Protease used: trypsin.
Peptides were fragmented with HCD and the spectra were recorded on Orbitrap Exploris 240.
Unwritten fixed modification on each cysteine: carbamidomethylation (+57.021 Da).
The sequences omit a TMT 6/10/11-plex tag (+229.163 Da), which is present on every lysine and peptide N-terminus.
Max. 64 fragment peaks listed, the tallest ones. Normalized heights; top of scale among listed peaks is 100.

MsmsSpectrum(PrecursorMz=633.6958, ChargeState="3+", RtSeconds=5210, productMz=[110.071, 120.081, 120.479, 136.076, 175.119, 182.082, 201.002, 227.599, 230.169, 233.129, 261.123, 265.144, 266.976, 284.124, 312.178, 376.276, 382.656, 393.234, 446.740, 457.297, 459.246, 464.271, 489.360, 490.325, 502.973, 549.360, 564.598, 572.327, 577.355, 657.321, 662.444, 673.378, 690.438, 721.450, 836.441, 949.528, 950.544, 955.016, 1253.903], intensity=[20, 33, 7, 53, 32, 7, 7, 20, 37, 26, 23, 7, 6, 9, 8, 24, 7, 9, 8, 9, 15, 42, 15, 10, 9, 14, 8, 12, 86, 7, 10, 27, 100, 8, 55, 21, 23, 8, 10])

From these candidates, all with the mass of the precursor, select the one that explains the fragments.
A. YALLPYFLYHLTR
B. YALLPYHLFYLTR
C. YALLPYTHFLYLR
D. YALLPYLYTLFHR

Candidate D, YALLPYLYTLFHR.

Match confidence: 99%
Peak assignments: y1 at 175.119 | y2 at 312.178 | y3 at 459.246 | y4 at 572.327 | y5 at 673.378 | y6 at 836.441 | y7 at 949.528 | b1 at 393.234 | b2 at 464.271 | b3 at 577.355 | b4 at 690.438 | a3 at 549.360 | a4 at 662.444 | internal PY-CO at 233.129 | internal PY at 261.123 | imm H at 110.071 | imm F at 120.081 | imm Y at 136.076 | whole tag at 230.169